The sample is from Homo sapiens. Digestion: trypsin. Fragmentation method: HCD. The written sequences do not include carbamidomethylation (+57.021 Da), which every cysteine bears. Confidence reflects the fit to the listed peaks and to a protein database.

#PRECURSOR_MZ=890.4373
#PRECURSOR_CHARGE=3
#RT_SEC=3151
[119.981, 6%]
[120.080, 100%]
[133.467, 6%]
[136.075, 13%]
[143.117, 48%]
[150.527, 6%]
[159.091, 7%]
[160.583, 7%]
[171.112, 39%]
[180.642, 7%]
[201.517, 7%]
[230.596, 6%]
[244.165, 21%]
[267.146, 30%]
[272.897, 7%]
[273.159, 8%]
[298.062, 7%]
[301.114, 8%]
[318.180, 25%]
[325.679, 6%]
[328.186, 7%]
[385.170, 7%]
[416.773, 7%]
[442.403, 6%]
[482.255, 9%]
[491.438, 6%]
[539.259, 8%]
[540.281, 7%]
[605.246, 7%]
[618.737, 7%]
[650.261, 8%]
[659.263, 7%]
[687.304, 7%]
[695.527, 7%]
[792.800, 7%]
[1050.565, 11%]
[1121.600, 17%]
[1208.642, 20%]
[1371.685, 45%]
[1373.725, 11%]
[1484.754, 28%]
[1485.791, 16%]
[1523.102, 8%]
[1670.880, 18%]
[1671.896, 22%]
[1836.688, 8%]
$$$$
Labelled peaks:
- imm. F, 120.080
- imm. Y, 136.075
- a2+, 143.117
- imm. W, 159.091
- b2+, 171.112
- y2+, 244.165
- int(GNE), 301.114
- b3+, 318.180
- y9+, 1050.565
- y10+, 1121.600
- y11+, 1208.642
- y12+, 1371.685
- y13+, 1484.754
- y14+, 1670.880
- y14+ M+1, 1671.896
Rank 1: AVFFAGNEYWIYSASTLERGYPK
How sure: 90%
Modifications: none
Elemental formula: C127H177N29O35
Theoretical neutral mass: 2668.2962 Da
Precursor error: -2.3 ppm
Share of listed intensity explained: 62%
Backbone bonds with an ion: 9 of 22
Source protein: 72 kDa type IV collagenase (MMP2, P08253)
Location: 532-554
Taxon: Homo sapiens
Precursor neutral mass: 2668.290 Da
Residues whose order the peaks leave open: A1-V2, F4-Y9, S15-Y21, P22-K23